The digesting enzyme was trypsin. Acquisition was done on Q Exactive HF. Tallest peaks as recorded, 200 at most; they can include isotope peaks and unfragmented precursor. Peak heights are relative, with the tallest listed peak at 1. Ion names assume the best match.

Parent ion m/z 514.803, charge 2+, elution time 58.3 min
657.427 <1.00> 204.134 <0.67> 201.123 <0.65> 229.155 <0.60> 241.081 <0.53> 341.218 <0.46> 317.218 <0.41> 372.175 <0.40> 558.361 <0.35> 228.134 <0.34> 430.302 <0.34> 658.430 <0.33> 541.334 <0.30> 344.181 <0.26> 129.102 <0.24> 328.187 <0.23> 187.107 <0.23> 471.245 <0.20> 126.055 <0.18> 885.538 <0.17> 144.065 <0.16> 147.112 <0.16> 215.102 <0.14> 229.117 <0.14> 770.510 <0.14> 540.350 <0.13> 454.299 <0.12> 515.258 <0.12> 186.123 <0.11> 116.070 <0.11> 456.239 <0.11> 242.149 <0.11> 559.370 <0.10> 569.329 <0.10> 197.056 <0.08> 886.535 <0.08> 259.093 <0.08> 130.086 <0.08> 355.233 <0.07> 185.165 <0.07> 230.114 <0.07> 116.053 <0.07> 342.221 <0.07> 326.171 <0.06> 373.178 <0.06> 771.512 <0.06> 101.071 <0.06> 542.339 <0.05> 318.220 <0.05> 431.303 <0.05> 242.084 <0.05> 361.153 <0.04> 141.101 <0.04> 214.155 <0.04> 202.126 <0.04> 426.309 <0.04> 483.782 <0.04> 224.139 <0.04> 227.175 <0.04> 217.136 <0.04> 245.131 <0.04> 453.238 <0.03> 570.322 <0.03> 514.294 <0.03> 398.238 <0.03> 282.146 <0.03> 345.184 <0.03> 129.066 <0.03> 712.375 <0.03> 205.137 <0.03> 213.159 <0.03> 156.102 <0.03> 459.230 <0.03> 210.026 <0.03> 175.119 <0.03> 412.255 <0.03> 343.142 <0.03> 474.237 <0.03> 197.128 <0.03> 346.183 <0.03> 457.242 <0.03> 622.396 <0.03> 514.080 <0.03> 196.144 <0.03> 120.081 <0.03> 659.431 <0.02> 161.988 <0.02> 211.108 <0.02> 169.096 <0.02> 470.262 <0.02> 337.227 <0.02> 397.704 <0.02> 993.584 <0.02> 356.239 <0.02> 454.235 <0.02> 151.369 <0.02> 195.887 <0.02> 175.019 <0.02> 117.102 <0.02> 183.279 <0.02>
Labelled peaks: 147.11: y1 +K, 204.13: y2 +G, 317.22: y3 +L, 430.30: y4 +L, 558.36: y5 +Q, 657.43: y6 +V, 770.51: y7 +I, 885.54: y8 +D, 144.07: b1 +(ac)-T, 259.09: b2 +D, 372.18: b3 +I, 471.25: b4 +V, 129.10: y1-H2O, 130.09: y1-NH3, 186.12: y2-H2O, 187.11: y2-NH3, 541.33: y5-NH3, 241.08: b2-H2O, 453.24: b4-H2O, 116.07: a1, 344.18: a3, 185.17: int(IV-CO), 201.12: int(DI-CO), 213.16: int(IV), 214.16: int(QL-CO), 227.18: int(LL), 228.13: int(VQ), 229.12: int(DI), 242.15: int(QL), 328.19: int(DIV), 341.22: int(IVQ), 355.23: int(QLL), 412.26: int(QLLG), 454.30: int(IVQL), 101.07: imm(Q), 202.13: int(DI-CO)+i, 205.14: y2+i, 242.08: b2-H2O+i, 318.22: y3+i, 342.22: int(IVQ)+i, 345.18: a3+i, 356.24: int(QLL)+i, 373.18: b3+i, 431.30: y4+i, 542.34: y5-NH3+i, 658.43: y6+i, 659.43: y6+2i, 771.51: y7+i, 886.54: y8+i
Top hit: (ac)-TDIVQLLGK
Confidence in the match: confident, 99%
Other candidates: -
Modified residues: acetylation on the N-terminus; Monoisotopic mass: 1027.5914 Da; Backbone bonds with an ion: 8 of 8; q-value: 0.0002; Order taken from the database: none